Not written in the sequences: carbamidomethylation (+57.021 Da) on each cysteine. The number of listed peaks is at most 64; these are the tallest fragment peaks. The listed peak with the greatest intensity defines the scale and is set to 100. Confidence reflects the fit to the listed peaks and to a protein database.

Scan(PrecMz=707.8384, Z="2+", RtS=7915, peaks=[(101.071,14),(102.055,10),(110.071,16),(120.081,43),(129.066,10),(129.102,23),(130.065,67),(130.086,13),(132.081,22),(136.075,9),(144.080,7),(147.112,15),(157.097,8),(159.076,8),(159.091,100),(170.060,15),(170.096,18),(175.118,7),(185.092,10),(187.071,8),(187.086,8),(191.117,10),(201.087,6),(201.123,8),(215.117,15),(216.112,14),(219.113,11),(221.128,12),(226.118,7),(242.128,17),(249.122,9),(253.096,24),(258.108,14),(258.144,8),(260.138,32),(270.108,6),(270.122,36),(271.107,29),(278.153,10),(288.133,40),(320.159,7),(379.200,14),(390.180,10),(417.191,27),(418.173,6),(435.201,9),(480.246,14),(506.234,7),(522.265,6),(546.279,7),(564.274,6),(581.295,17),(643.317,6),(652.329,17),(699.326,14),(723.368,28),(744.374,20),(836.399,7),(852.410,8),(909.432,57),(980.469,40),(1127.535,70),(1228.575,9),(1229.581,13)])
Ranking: {"WTFAGEAATTTMK": "confident"}
Calculated mass: 1413.6599 Da
Mass error: +1.7 ppm
Share of listed intensity explained: 68%
From protein: non-specific serine/threonine protein kinase (bma-unc-22, A0A0K0JSP5)
Neutral mass: 1413.662 Da
Peak annotations: 101.07 (internal-AG-28), 102.06 (Imm-E), 120.08 (Imm-F), 129.07 (internal-AG), 129.10 (y1-18), 130.09 (y1-17), 147.11 (y1), 159.08 (internal-GE-28), 159.09 (Imm-W), 187.07 (internal-GE), 191.12 (internal-FA-28), 201.09 (internal-EA), 219.11 (internal-FA), 221.13 (internal-TF-28), 249.12 (internal-TF), 258.11 (internal-AGE), 260.14 (a2), 270.12 (b2-18), 278.15 (y2), 288.13 (b2), 320.16 (internal-TFA), 379.20 (y3), 417.19 (b3-18), 435.20 (b3), 480.25 (y4), 506.23 (b4), 564.27 (y11^2), 581.30 (y5), 652.33 (y6), 699.33 (p-17^2), 723.37 (y7), 852.41 (y8), 909.43 (y9), 980.47 (y10), 1127.54 (y11), 1228.58 (y12), 1229.58 (y12 iso1)

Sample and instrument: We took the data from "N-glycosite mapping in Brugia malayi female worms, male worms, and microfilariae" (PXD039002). The origin of the sample is Brugia malayi. Recorded for this sample: material: whole worms; time: adult male; treatment: PNGase F deglycosylation in 18O water; extract: total tryptic peptides (no enrichment). Digestion was done with trypsin. Instrument | Q Exactive.